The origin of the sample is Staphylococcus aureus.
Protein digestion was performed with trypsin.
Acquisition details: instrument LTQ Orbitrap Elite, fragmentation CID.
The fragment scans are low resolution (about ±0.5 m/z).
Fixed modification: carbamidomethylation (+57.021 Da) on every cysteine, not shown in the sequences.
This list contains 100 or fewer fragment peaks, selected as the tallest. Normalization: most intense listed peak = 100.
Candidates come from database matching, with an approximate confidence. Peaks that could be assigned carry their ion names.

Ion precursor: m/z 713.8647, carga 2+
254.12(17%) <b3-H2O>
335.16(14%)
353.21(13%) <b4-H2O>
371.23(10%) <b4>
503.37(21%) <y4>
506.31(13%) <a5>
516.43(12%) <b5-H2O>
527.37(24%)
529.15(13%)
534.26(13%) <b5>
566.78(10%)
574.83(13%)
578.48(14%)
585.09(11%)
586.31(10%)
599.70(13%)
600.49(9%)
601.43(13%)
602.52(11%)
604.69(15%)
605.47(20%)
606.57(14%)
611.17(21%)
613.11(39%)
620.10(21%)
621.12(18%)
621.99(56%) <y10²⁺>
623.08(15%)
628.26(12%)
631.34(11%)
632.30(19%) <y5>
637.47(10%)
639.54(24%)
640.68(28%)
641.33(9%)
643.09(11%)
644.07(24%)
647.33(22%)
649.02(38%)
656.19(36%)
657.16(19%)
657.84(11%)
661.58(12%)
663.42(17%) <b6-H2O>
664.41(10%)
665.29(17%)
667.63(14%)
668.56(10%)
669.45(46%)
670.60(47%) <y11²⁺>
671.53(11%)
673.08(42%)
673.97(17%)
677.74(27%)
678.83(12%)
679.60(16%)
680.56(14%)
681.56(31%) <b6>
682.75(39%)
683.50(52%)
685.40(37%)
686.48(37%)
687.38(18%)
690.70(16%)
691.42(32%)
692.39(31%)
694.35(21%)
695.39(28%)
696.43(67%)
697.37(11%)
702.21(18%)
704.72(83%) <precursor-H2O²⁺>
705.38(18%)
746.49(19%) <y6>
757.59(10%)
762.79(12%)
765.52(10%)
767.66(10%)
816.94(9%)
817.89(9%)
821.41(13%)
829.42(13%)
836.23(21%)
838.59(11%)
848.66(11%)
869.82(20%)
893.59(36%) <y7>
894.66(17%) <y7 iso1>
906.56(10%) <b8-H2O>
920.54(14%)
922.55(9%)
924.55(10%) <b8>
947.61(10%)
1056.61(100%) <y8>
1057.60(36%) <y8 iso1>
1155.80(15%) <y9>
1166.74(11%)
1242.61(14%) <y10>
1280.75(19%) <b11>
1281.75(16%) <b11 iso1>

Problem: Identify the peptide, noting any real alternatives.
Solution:
1. SPSVYFNEKIDK | 0.99

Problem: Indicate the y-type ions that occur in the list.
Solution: y4, y5, y6, y7, y8, y9, y10 and y11.

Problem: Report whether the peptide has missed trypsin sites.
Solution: 1, C-terminal to K9.

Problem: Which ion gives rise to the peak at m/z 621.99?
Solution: Assignment for m/z 621.99: y10²⁺, i.e. the last 10 residues (SVYFNEKIDK), charge 2+.